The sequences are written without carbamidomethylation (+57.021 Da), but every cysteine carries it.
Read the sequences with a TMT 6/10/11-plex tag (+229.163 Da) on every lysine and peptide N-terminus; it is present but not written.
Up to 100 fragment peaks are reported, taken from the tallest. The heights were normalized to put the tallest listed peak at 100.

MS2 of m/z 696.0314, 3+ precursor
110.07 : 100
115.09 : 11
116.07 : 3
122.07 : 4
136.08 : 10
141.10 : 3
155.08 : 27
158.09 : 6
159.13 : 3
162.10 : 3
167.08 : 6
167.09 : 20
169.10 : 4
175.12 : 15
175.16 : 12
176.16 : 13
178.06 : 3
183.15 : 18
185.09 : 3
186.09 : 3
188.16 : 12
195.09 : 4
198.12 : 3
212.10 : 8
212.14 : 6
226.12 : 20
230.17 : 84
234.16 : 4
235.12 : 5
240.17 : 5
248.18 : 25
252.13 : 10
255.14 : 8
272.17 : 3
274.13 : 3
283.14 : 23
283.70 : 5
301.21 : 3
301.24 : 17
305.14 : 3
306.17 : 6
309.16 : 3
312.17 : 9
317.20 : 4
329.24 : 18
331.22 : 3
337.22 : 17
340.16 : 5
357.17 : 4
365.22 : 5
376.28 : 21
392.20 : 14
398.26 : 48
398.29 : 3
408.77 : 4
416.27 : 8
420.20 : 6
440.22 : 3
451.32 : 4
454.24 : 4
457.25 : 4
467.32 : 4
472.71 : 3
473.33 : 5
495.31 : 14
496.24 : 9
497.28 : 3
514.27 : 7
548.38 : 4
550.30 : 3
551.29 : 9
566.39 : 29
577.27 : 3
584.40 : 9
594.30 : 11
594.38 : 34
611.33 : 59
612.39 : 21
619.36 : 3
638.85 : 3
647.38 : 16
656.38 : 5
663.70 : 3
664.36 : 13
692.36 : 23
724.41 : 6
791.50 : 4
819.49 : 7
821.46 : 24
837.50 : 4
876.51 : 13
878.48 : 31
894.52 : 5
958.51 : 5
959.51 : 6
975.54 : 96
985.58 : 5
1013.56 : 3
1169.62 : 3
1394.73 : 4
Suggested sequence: VS(ph)PVPQGHPGPLPGGAGPR
Confidence: 99%
Modifications: phosphorylation on S2
Precursor mass error: +0.0 ppm
Explained intensity: 68%
Backbone bonds with an ion: 13 of 18
Protein: Isoform 4 of PDZ and LIM domain protein 7 (PDLIM7, Q9NR12-4)
Residues: 261-279
Species: Homo sapiens
Marked peaks: 110.07 Imm-H | 155.08 int PG | 158.09 y1-NH3 | 167.09 int GH-CO | 175.12 y1 | 186.09 int QG | 195.09 int GH | 198.12 int PQ-CO | 212.10 int PGG | 226.12 int PQ | 230.17 whole tag | 235.12 int HP | 252.13 int PGP | 255.14 y2-NH3 | 272.17 y2 | 283.14 int PQG | 301.24 a1 | 306.17 y7++ | 312.17 y3-NH3 | 329.24 b1 | 340.16 int PGGAG | 365.22 int PGPL | 398.26 b2-H3PO4 | 420.20 int PQGH | 440.22 y5-NH3 | 457.25 y5 | 495.31 b3-H3PO4 | 496.24 b2 | 514.27 y6 | 594.30 y7-NH3 | 594.38 b4-H3PO4 | 611.33 y7 | 664.36 a4 | 692.36 b4 | 724.41 y8 | 819.49 b6-H3PO4 | 821.46 y9 | 876.51 b7-H3PO4 | 878.48 y10 | 958.51 y11-NH3 | 959.51 y11-NH3 isotope | 975.54 y11 | 1169.62 y13 | 1394.73 y15

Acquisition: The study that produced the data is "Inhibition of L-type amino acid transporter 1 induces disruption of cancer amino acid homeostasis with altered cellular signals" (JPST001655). The sample material stems from Homo sapiens. Recorded for this sample: material: biliary tract cancer cells; strain: KKU-100; time: 30 min; extract: Fe(III)-IMAC phosphopeptide enrichment. Proteins were proteolysed with trypsin. The instrument was Q Exactive.